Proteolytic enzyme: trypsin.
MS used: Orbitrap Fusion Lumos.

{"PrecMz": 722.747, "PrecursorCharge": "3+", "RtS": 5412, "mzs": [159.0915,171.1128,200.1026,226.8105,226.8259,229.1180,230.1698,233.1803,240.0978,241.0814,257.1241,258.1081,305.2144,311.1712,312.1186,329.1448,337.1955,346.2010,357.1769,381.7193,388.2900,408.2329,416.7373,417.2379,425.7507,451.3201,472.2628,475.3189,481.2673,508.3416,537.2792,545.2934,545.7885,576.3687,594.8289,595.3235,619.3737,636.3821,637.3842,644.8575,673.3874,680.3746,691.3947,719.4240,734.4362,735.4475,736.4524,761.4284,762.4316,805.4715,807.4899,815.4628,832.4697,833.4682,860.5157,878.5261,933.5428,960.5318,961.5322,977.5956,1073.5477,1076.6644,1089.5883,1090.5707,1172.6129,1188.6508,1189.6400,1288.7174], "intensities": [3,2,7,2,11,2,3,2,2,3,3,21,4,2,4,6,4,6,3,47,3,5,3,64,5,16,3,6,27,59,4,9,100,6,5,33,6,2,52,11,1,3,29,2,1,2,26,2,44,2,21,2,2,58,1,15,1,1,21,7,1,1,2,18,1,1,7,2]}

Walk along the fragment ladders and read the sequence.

Charge 3+ and m/z 722.747 put the neutral mass of the precursor at 2165.219 Da.

y ladder as read from the C-terminus, with water plus a proton (19.018) as the base:
y1 451.3201: +432.3023 = K(+304.21)
y2 508.3416: +57.0215 = G
y3 637.3842: +129.0426 = E
y4 736.4524: +99.0682 = V
y5 807.4899: +71.0375 = A
y6 878.5261: +71.0362 = A
y7 977.5956: +99.0695 = V
y8 1076.6644: +99.0688 = V
Delta (MH+ - last y): 1089.56 = unidentified residues

For the b series, read from the N-terminus and start from a proton (1.007):
b2 475.3189: +474.3116 = a gap that could be A + V, or G + L/I, after taking off the terminal +304.21
b3 576.3687: +101.0498 = T
b4 691.3947: +115.0260 = D
b5 762.4316: +71.0369 = A
b6 833.4682: +71.0366 = A
b7 961.5322: +128.0640 = Q
b8 1090.5707: +129.0385 = a mass that would fit E
b9 1189.6400: +99.0693 = V
b10 1288.7174: +99.0774 = V

So far the sequence reads [474.3116]TDAAQ[129.0385]VVAAVEGK(+304.21), with masses in place of the unread parts.

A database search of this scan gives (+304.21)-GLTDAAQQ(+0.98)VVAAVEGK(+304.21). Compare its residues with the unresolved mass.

(+304.21)-GL accounts for the 474.3116 gap (calc. 474.313).
Q(+0.98) accounts for the 129.0385 gap (calc. 129.043).
Peptide mass: 2165.219 Da (calculated).

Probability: 99%
Identified fragments: 451.3201 y_1 | 508.3416 y_2 | 637.3842 y_3 | 736.4524 y_4 | 807.4899 y_5 | 878.5261 y_6 | 977.5956 y_7 | 1076.6644 y_8 | 475.3189 b_2 | 576.3687 b_3 | 691.3947 b_4 | 762.4316 b_5 | 833.4682 b_6 | 961.5322 b_7 | 1090.5707 b_8 | 1189.6400 b_9 | 1288.7174 b_10 | 619.3737 y_3-18 | 719.4240 y_4-17 | 860.5157 y_6-18 | 673.3874 b_4-18 | 815.4628 b_6-18 | 1073.5477 b_8-17 | 1172.6129 b_9-17 | 734.4362 a_5 | 805.4715 a_6 | 171.1128 int VA | 200.1026 int AQ | 229.1180 int Q(+0.98)V | 258.1081 int QQ(+0.98) | 329.1448 int AQQ(+0.98) | 357.1769 int QQ(+0.98)V | 305.2144 whole tag